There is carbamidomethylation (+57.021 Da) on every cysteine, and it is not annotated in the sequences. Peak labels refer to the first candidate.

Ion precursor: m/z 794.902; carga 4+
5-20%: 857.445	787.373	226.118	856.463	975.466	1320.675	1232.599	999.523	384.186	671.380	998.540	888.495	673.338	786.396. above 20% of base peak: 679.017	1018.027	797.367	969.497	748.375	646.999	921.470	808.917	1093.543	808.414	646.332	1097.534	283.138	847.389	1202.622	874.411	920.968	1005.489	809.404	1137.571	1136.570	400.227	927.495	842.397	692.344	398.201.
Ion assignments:
  283.138 b3-H2O
  384.186 b4-H2O
  400.227 y3
  671.380 y6
  679.017 y20³⁺
  808.414 y16²⁺
  808.917 y16²⁺+i
  842.397 b9-H2O
  856.463 y8
  920.968 y18²⁺
  921.470 y18²⁺+i
  927.495 y9
  969.497 y19²⁺
  998.540 y10
  1018.027 y20²⁺
Candidate: AQTTAQASTPGQPPPQPQAPSHAAGQSALPQR, probability 90%
From protein: E1A-binding protein p400 (EP400, Q96L91)
Species: Homo sapiens
Stretches of unproven order: A1-Q12, P15-Q16, P17-H22, G25-Q26, S27-L29, P30-R32

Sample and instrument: The sample analysed here came from Homo sapiens. Sample conditions: strain: K562; treatment: none (nuclear proteome); extract: nuclear extract, FASP digest; method: label-free, SAX fractionation; fraction: SAX pH 11. The protease used was trypsin. Fragmentation was carried out by HCD.